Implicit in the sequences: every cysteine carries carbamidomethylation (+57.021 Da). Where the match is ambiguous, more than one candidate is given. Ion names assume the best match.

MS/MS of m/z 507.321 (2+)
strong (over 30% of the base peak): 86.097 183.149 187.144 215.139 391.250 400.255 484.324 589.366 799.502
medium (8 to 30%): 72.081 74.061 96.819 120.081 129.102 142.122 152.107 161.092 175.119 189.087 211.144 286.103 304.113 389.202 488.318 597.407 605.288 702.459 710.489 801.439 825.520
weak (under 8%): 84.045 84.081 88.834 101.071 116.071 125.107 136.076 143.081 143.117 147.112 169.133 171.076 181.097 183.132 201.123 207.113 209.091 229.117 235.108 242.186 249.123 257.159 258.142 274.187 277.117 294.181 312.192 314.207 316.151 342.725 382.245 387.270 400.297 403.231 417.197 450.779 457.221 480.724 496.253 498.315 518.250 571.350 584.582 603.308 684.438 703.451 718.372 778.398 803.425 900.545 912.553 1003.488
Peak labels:
- y1 +R, 175.12
- y2 +V, 274.19
- y3 +I, 387.27
- y4 +T, 488.32
- y5 +T, 589.37
- y7 +PL, 799.50
- y7(2+), 400.26
- y8 +T, 900.55
- y8(2+), 450.78
- b2 +LT, 215.14
- b3 +P, 312.19
- y2-NH3, 257.16
- y5-H2O, 571.35
- y6-H2O, 684.44
- y6-H2O(2+), 342.73
- y7-H2O(2+), 391.25
- b3-H2O, 294.18
- a2, 187.14
- p-H2O(2+), 498.32
- int. PL-CO, 183.15
- int. PL, 211.14
- int. TIV, 314.21
- V immonium, 72.08
- T immonium, 74.06
- L/I immonium, 86.10
Best hit: LTPLTTIVR (confidence 99%)
Chemical formula: C46H84N12O13
Theoretical neutral mass: 1012.6281 Da
Explained intensity: 63%
Precursor neutral mass: 1012.627 Da
Further peaks fit a co-eluting peptide: FELKPSTISDEVR (3+), giving b2 277.12, y3 403.23, y5 605.29, y6 718.37, b7 803.43

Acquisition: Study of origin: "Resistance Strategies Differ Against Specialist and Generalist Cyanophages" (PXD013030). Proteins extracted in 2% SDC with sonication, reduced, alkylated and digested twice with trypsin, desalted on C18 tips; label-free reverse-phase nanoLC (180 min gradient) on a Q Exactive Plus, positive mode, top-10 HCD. The sample: organism: Synechococcus; treatment: cyanophage infection. Digestion: trypsin. How were the ions fragmented? By HCD.